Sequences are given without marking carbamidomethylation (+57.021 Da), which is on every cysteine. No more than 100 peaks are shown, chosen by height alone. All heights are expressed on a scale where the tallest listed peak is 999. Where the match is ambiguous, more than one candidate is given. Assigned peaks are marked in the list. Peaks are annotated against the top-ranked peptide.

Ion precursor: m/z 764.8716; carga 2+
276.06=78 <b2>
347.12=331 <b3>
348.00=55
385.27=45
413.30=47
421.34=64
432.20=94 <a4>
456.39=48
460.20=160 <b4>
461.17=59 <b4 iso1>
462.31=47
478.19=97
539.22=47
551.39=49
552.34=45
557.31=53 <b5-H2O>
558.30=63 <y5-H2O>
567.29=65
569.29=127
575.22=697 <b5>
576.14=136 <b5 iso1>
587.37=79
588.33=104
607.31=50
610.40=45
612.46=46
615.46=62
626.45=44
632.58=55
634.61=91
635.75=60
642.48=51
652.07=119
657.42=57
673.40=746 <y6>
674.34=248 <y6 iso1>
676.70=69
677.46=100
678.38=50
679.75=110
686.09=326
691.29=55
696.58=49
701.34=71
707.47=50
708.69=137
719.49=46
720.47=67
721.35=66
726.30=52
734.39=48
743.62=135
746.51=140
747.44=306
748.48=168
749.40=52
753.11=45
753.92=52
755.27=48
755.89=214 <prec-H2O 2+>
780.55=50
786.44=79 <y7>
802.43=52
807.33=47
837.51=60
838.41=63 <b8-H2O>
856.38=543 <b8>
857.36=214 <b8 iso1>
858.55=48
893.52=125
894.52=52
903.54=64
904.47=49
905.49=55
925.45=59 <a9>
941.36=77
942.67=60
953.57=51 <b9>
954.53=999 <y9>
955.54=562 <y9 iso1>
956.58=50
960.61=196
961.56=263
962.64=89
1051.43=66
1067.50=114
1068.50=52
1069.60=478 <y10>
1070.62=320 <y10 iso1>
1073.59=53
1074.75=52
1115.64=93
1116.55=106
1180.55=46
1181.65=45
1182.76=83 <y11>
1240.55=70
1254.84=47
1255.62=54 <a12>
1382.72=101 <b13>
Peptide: CDALDPALPWSGVK (99%)
Molecular formula: C68H105N17O21S | Calculated monoisotopic mass: 1527.7392 Da | Bonds covered: 8 of 13 | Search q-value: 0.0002 | Source protein: Aldehyde dehydrogenase family protein (MXAN_2326, Q1D9X7)

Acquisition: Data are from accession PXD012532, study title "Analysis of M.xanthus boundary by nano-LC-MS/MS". The sample was taken from Myxococcus xanthus DK 1622. Sample details: strain: DK1622; material: colony cells from interaction zone; medium: CTT agar (1.5%); pairing: wild type with wild type (non-boundary); genotype: wild type. Enzymatic digestion was performed using trypsin. Acquisition details: instrument LTQ Orbitrap Velos, fragmentation CID. The fragment scans are low resolution (about ±0.5 m/z).